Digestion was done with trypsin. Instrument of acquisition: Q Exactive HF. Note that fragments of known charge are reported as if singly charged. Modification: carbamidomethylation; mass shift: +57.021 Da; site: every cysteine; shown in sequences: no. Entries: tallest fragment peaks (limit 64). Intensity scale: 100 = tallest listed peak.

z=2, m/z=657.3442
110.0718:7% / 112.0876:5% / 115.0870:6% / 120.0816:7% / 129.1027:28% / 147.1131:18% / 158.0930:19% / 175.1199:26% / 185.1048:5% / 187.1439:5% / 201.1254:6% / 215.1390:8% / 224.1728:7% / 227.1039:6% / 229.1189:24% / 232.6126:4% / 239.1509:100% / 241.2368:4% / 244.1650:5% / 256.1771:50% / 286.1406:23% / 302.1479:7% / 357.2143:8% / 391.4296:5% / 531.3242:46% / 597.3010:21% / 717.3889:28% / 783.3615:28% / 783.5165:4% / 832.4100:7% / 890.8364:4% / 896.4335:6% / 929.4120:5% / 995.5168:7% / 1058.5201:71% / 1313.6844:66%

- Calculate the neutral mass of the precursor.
  The value is 1312.674 Da, the product of (m/z − 1.00728) and 2.

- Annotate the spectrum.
  b2-NH3 (239.15), y10 (1058.52), precursor (1313.68), b2 (256.18), y5 (531.32), b7 (783.36), y7 (717.39), y1 (175.12), int. DL (229.12), b5 (597.30), y1-NH3 (158.09), int. LVSG (357.21), y3-NH3 (302.15), y8 (832.41), b9 (995.52), int. DL-CO (201.13), int. PE (227.10), b8 (896.43), imm(R-NH3) (112.09)

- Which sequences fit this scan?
  VRPEDADLVSGR
Est. probability: 99%
Alternatives: none close

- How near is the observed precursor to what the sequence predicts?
  That is an error of +0.2 ppm, since the calculated m/z is 657.3440.